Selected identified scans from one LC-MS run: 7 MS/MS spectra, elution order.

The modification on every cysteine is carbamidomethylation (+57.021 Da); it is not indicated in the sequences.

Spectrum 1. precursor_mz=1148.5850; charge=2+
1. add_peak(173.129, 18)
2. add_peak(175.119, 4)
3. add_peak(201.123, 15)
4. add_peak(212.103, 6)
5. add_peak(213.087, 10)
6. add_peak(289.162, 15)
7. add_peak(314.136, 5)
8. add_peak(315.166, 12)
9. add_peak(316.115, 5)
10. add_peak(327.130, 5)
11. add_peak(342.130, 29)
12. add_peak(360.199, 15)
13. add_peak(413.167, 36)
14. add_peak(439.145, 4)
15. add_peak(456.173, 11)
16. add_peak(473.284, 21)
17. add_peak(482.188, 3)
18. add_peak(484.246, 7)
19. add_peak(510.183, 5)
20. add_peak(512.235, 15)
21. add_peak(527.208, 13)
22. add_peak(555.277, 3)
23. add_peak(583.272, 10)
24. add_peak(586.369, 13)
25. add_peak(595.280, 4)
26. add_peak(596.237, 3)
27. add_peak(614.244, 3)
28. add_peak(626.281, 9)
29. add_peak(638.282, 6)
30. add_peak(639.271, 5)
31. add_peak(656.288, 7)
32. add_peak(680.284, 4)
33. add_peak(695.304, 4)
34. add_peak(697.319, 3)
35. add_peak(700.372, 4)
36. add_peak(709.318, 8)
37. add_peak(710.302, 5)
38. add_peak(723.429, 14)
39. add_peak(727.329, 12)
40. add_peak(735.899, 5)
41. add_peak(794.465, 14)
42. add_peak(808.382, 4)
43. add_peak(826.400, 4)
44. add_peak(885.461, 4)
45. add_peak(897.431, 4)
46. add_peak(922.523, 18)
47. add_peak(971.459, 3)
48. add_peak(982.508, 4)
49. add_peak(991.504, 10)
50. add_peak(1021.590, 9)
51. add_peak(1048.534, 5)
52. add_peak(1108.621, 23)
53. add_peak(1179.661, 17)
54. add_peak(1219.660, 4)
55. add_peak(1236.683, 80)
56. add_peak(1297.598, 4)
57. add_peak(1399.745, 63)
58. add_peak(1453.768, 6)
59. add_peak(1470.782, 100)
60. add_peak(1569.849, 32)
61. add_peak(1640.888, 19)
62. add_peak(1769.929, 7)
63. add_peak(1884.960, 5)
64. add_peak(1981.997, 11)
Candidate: SINPDEAVAYGAAVQAHILSGGR
ID confidence: confident
Modified residues: none | Mass error: -2.3 ppm | Matched intensity: 77% | Order not fixed by the main ion series: S1-I2, A13-S20
Peak identities: y15 (1470.782), y13 (1236.683), y14 (1399.745), int PDEA (413.167), y16 (1569.849), int PDE (342.130), y11 (1108.621), y17 (1640.888), a2 (173.129), y12 (1179.661), y3 (289.162), int PDEAV (512.235), b2 (201.123), b3 (315.166), b7 (727.329), y20 (1981.997), int NPDE (456.173), int PD (213.087), y20 2+ (991.504), int PDEAVA (583.272), b7-H2O (709.318), b6 (656.288), y18 (1769.929), int NP (212.103), b6-H2O (638.282), y15-NH3 (1453.768), b7-NH3 (710.302), y19 (1884.960), int NPD (327.130), y15 2+ (735.899), y21 2+ (1048.534), int DEA (316.115), y1 (175.119), b8 (826.400), y13-NH3 (1219.660), b8-H2O (808.382), y20-H2O 2+ (982.508), y18 2+ (885.461), y14 2+ (700.372), b9 (897.431)

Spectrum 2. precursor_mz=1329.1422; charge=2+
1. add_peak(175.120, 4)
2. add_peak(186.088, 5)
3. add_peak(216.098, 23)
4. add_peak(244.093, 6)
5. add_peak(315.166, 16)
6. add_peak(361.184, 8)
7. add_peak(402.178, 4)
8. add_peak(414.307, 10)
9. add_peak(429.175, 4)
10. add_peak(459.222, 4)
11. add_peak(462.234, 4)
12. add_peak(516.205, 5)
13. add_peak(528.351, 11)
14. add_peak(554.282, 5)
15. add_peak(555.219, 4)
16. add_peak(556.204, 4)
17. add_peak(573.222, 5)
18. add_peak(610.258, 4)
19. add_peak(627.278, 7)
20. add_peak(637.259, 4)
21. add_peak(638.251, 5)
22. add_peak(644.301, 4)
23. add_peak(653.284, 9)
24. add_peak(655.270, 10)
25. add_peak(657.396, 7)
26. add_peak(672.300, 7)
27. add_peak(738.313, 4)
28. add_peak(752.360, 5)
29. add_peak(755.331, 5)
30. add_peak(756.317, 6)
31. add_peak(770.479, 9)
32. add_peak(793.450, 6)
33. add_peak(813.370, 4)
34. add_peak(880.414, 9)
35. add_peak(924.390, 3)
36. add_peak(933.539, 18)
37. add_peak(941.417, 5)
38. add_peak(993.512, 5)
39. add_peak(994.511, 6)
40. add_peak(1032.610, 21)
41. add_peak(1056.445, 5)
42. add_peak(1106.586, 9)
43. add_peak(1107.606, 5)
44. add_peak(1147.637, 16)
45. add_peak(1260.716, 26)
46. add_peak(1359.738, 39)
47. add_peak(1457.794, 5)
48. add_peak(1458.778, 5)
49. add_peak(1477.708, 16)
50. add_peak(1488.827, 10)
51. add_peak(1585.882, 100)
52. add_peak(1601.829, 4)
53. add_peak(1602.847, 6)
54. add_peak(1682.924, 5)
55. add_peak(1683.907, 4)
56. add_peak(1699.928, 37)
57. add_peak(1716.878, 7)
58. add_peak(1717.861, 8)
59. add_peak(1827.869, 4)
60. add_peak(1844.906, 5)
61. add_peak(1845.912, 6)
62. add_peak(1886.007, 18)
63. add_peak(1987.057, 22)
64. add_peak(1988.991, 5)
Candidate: SQVFSTYQDNQPGVLIQVYEGER
ID confidence: confident
Modified residues: none | Mass error: -2.7 ppm | Matched intensity: 26% | Order not fixed by the main ion series: S1-Q2, S5-Y7, N10-Q11, P12-V14, Y19-E20, G21-E22
Peak identities: y12 (1359.738), b2 (216.098), b3 (315.166), y9 (1106.586), y7 (880.414), y5 (653.284), y3 (361.184), y15 (1716.878), y16 M+1 (1845.912), y8 M+1 (994.511), y8 (993.512), y6 (752.360), y16 (1844.906), b9 (1056.445), y14 (1601.829), b4 (462.234), y1 (175.120), y16-NH3 (1827.869), b7 (813.370)

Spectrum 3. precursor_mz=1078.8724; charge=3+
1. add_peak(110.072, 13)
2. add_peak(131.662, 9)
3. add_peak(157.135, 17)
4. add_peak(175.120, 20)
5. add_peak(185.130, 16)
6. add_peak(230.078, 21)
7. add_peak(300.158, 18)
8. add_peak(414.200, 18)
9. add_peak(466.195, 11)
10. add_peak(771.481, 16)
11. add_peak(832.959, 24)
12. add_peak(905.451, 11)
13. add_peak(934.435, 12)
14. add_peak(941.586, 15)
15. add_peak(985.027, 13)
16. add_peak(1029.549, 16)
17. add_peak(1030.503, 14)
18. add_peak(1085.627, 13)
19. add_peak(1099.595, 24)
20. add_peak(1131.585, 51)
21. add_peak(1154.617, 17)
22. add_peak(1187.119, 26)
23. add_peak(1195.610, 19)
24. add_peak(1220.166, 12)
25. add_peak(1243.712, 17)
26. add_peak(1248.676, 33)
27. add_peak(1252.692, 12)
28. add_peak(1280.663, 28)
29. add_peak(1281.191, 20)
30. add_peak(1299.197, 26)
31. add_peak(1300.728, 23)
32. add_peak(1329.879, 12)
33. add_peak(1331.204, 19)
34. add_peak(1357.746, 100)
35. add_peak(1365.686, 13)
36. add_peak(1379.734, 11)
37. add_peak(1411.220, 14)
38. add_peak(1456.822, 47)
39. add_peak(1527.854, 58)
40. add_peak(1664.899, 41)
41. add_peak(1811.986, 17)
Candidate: LADNCTGLQGFM[+15.9949]VFHAVGGGTGSGLGALLLER
ID confidence: confident
Modified residues: oxidation on M12 | Mass error: -0.2 ppm | Matched intensity: 82% | Order not fixed by the main ion series: L1-A2, G7-L8, G10-F11, M12-V13, G20-T21, G22-S23, G24-L25, G26-E31
Peak identities: y15 (1357.746), y17 (1527.854), y23 2+ (1131.585), y16 (1456.822), y18 (1664.899), y26-CH4SO 2+ (1248.676), y26 2+ (1280.663), y27-CH4SO 2+ (1299.197), y24-NH3 2+ (1187.119), y23-CH4SO 2+ (1099.595), y18 2+ (832.959), y14 (1300.728), int DN (230.078), y1 (175.120), y24 2+ (1195.610), y27 2+ (1331.204), b4 (414.200), b3 (300.158), y13 (1243.712), a2 (157.135), y19 (1811.986), b2 (185.130), y7 (771.481), y21 2+ (1029.549), y9 (941.586), y28 2+ (1411.220), Imm-H (110.072), y11 (1085.627)

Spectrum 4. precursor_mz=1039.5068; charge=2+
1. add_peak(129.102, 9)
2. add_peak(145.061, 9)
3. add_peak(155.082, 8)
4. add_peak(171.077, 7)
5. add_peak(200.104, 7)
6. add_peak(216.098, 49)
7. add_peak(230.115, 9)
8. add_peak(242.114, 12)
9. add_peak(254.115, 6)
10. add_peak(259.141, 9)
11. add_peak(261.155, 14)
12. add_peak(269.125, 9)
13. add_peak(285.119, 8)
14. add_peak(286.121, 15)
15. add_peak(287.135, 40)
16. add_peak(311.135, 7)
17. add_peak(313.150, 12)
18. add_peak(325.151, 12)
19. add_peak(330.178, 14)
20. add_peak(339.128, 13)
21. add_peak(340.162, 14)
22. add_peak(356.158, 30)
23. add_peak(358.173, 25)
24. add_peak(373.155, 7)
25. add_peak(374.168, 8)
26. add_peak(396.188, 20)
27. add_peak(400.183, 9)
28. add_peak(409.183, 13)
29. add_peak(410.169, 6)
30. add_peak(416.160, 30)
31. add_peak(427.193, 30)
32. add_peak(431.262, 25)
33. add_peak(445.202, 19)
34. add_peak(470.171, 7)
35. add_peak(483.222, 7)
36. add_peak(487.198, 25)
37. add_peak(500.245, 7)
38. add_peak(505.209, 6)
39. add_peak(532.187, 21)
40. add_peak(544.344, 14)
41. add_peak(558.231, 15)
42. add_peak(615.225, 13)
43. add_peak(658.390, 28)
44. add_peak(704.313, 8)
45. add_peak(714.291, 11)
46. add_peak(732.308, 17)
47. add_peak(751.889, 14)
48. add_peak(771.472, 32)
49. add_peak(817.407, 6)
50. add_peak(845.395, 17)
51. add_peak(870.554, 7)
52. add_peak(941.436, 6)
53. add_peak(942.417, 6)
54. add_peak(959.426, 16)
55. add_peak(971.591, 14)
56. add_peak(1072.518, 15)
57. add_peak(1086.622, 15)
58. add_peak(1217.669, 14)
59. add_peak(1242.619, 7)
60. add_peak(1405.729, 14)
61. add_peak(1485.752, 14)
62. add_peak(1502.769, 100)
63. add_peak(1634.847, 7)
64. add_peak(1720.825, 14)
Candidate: SGAAASMPGMMDTVLNLGLNK
ID confidence: confident
Modified residues: none | Mass error: -0.8 ppm | Matched intensity: 63% | Order not fixed by the main ion series: S1-G2, G9-M10, G18-L19, N20-K21
Peak identities: y14 (1502.769), b3 (216.098), b4 (287.135), y7 (771.472), b6-H2O (427.193), y6 (658.390), y4 (431.262), b5 (358.173), int PGMMD (532.187), b6 (445.202), int MPG (286.121), b7-H2O (558.231), y10 (1086.622), y9 (971.591), y2 (261.155), y13 (1405.729), y14 2+ (751.889), y14-NH3 (1485.752), y16 (1720.825), b5-H2O (340.162), y11 (1217.669), y5 (544.344), a5 (330.178), b4-H2O (269.125), a4 (259.141), y1-H2O (129.102), b2 (145.061), int AAS (230.115), int PG (155.082), int SMPG (373.155), y8 (870.554), int GAA (200.104), y15 2+ (817.407)

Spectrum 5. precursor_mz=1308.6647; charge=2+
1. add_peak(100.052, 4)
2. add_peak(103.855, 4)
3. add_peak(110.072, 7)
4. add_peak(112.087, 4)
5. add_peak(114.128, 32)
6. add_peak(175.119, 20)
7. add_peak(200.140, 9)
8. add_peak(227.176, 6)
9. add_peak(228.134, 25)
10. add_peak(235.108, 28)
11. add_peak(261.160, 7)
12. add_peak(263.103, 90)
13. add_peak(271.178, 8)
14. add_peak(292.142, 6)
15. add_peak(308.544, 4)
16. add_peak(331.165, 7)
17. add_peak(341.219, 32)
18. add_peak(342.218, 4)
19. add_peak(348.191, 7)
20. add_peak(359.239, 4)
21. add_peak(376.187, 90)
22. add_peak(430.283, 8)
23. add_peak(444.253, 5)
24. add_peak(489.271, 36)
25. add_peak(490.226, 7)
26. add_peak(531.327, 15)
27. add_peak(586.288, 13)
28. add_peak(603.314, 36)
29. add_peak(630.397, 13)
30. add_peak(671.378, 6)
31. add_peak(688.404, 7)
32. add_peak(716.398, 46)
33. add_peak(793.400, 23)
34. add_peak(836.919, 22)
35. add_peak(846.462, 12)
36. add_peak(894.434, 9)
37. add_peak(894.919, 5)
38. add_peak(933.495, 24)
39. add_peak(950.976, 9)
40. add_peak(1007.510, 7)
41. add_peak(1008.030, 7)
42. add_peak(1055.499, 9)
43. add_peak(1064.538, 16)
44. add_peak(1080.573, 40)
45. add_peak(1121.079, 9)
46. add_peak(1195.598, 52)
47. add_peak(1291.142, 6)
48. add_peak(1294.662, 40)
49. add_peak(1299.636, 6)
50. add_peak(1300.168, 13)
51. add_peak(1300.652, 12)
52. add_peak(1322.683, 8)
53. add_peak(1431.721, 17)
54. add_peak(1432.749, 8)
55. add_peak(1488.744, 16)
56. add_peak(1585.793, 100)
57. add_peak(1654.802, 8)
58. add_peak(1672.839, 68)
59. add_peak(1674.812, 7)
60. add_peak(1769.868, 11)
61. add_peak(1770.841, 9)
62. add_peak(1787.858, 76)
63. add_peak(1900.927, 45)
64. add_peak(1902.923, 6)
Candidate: DFLINLIDSPGHVDFSSEVTAALR
ID confidence: confident
Modified residues: none | Mass error: -3.2 ppm | Matched intensity: 89% | Order not fixed by the main ion series: D1-F2, S17-E18, A22-L23
Peak identities: y15 (1585.793), b3 (376.187), b2 (263.103), y17 (1787.858), y16 (1672.839), y11 (1195.598), b6 (716.398), y18 (1900.927), y10 (1080.573), y12 (1294.662), b4 (489.271), b5 (603.314), int LIN (341.219), a2 (235.108), int IN (228.134), y9 (933.495), y15 2+ (793.400), y16 2+ (836.919), y1 (175.119), y13 (1431.721), y14 (1488.744), y20 2+ (1064.538), y5 (531.327), y6 (630.397), b5-NH3 (586.288), parent-NH3 2+ (1300.168), y8 (846.462), y17-H2O (1769.868), int IN-CO (200.140), y17 2+ (894.434), y21 2+ (1121.079), y18 2+ (950.976), y2-NH3 (271.178), b12 (1322.683), y4 (430.283), y16-H2O (1654.802), Imm-H (110.072), int FL (261.160), y19 2+ (1007.510), a6 (688.404), a3 (348.191), int LI (227.176), int PGH (292.142), y3-NH3 (342.218), y3 (359.239), Imm-R-NH3 (112.087)

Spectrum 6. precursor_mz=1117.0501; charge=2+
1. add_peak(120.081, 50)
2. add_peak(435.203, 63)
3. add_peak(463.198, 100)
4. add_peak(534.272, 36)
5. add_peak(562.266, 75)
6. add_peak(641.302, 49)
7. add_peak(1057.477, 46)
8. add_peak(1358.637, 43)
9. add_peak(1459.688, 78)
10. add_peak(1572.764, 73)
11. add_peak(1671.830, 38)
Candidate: [-17.0265]-QFGFVVLTTSLGIMDHEEAR
ID confidence: fairly confident
Modified residues: cyclisation to pyroglutamate on the N-terminus | Mass error: -1.3 ppm | Matched intensity: 100% | Order not fixed by the main ion series: Q1-F4, T9-L11, G12-D15, H16-R20
Peak identities: b4 (463.198), y13 (1459.688), b5 (562.266), y14 (1572.764), a4 (435.203), Imm-F (120.081), y5 (641.302), y9 (1057.477), y12 (1358.637), y15 (1671.830), a5 (534.272)

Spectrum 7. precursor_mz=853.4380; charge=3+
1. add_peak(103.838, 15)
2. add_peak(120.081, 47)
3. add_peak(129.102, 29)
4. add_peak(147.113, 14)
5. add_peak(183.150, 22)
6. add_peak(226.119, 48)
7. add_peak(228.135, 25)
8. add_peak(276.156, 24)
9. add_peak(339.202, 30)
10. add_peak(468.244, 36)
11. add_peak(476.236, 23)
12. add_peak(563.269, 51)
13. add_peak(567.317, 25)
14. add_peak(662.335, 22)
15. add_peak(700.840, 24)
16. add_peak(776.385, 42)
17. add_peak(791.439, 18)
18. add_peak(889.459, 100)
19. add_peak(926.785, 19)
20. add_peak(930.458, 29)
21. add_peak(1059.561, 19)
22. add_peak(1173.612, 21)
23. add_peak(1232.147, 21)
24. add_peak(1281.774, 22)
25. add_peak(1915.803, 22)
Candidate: GVPQIEVTFDLDANGILNVSAEEK
ID confidence: fairly confident
Modified residues: none | Mass error: +0.4 ppm | Matched intensity: 74% | Order not fixed by the main ion series: G1-A13, G15-I16, A21-E22
Peak identities: y8 (889.459), y5 (563.269), int PQ (226.119), Imm-F (120.081), y7 (776.385), int PQIE (468.244), int PQI (339.202), a2 (129.102), int LN (228.135), int PQIEV (567.317), y2 (276.156), y4 (476.236), y6 (662.335), y11 (1173.612), y10 (1059.561), y1 (147.113)

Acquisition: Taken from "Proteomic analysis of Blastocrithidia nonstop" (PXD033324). Proteomic analysis of the trypanosomatid Blastocrithidia nonstop (strain p57), which uses an unusual genetic code, was carried out to confirm that in-frame stop codons are translated. there are no comparison groups. Sample conditions: organism: Blastocrithidia nonstop; strain: p57; material: cells; extract: tryptic peptides (FASP). Protease: trypsin. Recorded with HCD fragmentation (instrument: LTQ Orbitrap Elite).